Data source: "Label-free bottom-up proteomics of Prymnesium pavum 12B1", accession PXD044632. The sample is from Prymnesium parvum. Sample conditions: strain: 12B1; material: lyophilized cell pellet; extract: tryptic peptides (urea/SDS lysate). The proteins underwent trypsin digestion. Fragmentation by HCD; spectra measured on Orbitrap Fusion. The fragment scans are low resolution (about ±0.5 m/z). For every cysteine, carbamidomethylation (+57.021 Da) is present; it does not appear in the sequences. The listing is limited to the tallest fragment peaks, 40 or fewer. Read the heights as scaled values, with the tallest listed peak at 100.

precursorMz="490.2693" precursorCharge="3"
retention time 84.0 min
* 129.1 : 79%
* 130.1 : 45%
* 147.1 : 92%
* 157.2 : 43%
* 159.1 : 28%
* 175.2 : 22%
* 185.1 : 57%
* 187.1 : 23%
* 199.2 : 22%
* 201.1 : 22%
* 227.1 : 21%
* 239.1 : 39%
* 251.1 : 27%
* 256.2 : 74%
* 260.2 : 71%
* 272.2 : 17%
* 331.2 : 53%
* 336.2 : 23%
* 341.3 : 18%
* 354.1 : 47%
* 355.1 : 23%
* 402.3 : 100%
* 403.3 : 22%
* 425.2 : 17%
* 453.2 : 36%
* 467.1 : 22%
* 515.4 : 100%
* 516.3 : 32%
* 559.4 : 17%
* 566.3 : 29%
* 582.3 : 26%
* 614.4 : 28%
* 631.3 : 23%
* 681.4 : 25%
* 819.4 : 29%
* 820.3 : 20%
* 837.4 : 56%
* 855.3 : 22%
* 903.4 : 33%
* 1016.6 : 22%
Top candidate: VDTHIDSSVLAALK (0.99)
Explained intensity: 58% | Taxon: Prymnesium parvum | Order not fixed by the main ion series: V1-H4
Marked peaks: 129.1 [y(1)-H2O], 147.1 [y(1)], 187.1 [a(2)], 227.1 [b(4)++], 260.2 [y(2)], 331.2 [y(3)], 341.3 [b(6)++], 402.3 [y(4)], 403.3 [y(4) iso1], 425.2 [a(4)], 453.2 [b(4)], 515.4 [y(5)], 516.3 [y(5) iso1], 566.3 [b(5)], 614.4 [y(6)], 681.4 [b(6)], 837.4 [b(8)-H2O], 855.3 [b(8)], 903.4 [y(9)], 1016.6 [y(10)]